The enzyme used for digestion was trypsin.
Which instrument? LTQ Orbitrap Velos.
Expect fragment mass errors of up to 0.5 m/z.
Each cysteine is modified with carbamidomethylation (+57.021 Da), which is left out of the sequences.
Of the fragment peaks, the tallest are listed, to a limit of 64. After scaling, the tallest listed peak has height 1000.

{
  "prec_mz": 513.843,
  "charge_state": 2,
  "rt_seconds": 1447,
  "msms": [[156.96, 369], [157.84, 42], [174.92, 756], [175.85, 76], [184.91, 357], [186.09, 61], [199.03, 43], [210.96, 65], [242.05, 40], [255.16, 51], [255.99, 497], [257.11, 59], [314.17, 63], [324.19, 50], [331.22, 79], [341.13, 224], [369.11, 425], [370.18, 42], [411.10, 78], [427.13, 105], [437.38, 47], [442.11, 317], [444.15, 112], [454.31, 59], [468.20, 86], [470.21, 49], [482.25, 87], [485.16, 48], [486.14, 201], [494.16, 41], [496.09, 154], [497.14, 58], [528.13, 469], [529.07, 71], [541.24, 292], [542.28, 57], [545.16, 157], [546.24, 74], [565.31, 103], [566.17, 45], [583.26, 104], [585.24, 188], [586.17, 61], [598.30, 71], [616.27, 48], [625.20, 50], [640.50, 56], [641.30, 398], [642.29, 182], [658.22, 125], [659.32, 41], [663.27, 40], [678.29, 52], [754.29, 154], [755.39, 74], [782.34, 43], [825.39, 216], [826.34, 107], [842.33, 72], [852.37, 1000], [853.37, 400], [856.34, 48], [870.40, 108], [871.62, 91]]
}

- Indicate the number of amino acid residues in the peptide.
  It contains 9 residues.

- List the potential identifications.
  ALAILTLRR - secure, 99%

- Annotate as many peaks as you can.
  m/z 174.92: y1
m/z 444.15: y3
m/z 545.16: y4
m/z 658.22: y5
m/z 842.33: y7
m/z 184.91: b2
m/z 255.99: b3
m/z 369.11: b4
m/z 482.25: b5
m/z 583.26: b6
m/z 852.37: b8
m/z 427.13: y3-17
m/z 528.13: y4-17
m/z 754.29: y6-17
m/z 825.39: y7-17
m/z 678.29: b7-18
m/z 156.96: a2
m/z 341.13: a4
m/z 370.18: b4 M+1
m/z 529.07: y4-17 M+1
m/z 546.24: y4 M+1
m/z 659.32: y5 M+1
m/z 755.39: y6-17 M+1
m/z 826.34: y7-17 M+1
m/z 853.37: b8 M+1